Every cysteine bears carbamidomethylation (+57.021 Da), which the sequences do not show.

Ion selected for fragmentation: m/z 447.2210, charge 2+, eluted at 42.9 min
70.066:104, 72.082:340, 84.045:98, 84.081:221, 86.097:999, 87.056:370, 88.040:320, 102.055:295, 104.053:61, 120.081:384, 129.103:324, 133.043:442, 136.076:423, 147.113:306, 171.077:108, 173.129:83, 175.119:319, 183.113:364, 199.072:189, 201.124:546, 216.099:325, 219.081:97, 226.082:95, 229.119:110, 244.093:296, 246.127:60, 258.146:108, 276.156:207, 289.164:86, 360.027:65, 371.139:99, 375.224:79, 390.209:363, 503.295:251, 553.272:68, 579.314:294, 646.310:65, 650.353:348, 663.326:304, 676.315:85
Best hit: NEAGFVEK - 0.98
Modifications: none | Calculated monoisotopic mass: 892.4290 Da | Precursor mass error: -1.8 ppm | Intensity explained: 42% | Bonds covered: 5 of 7 | Precursor neutral mass: 892.427 Da | Stretches of unproven order: N1-E2, G4-F5
What each peak is: 72.082 -> imm. V, 84.045 -> imm. E-H2O, 84.081 -> imm. K-NH3, 87.056 -> a1+, 102.055 -> imm. E, 120.081 -> imm. F, 129.103 -> y1-H2O+, 147.113 -> y1+, 216.099 -> a2+, 226.082 -> b2-H2O+, 244.093 -> b2+, 258.146 -> y2-H2O+, 276.156 -> y2+, 375.224 -> y3+, 579.314 -> y5+, 650.353 -> y6+

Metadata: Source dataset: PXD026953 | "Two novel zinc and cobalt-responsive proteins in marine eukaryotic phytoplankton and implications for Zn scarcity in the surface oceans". Log-phase biomass pooled from duplicate cultures; SDS/HEPES lysis, DTT/iodoacetamide, magnetic bead (SP3-like) cleanup, overnight trypsin digestion; reverse-phase LC-MS/MS on a Q Exactive, technical triplicate injections, spectral counting. The sample: organism: Thalassiosira pseudonana; strain: CCMP1335; material: whole cells; treatment: zinc added (no cobalt); time: log phase; medium: EDTA-buffered trace metal seawater medium. Digestion protease: trypsin. Recorded on Q Exactive.